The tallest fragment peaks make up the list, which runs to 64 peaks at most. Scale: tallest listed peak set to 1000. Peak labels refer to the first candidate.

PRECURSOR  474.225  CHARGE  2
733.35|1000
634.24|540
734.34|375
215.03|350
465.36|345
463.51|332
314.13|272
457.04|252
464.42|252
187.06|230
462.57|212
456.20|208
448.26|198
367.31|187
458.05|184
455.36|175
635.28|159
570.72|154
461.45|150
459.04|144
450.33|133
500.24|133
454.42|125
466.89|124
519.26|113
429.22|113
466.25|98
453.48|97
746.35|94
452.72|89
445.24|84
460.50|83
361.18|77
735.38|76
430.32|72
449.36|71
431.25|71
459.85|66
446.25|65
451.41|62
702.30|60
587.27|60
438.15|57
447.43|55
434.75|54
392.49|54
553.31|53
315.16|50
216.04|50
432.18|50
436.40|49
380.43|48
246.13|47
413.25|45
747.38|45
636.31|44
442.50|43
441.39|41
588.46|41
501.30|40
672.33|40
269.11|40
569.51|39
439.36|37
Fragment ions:
y2 246.13
y3 361.18
y4 448.26
y5 519.26
y6 634.24
y7 733.35
y7²⁺ 367.31
b2 215.03
b3 314.13
b4 429.22
b5 500.24
b6 587.27
b7 702.30
a2 187.06
p-H2O²⁺ 465.36
y4 13C 449.36
y6 13C 635.28
y7 13C 734.34
Likeliest peptide: DVVDASDAR 99%
PTMs: none | Calculated mass: 946.4356 Da | Share of listed intensity explained: 50% | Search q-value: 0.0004

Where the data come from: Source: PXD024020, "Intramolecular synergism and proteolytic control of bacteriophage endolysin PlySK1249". The study's record names Streptococcus agalactiae FSL S3-026 and Streptococcus dysgalactiae subsp. equisimilis SK1249. Peptidoglycan digests were filtered (5 kDa) and C18-desalted; gel bands and FASP-digested fractions were trypsin-digested. Nano-LC C18 reversed phase, data-dependent HCD on Q Exactive Plus or Orbitrap Fusion. Enzyme used for proteolysis: trypsin. Fragment tolerance: 0.5 m/z.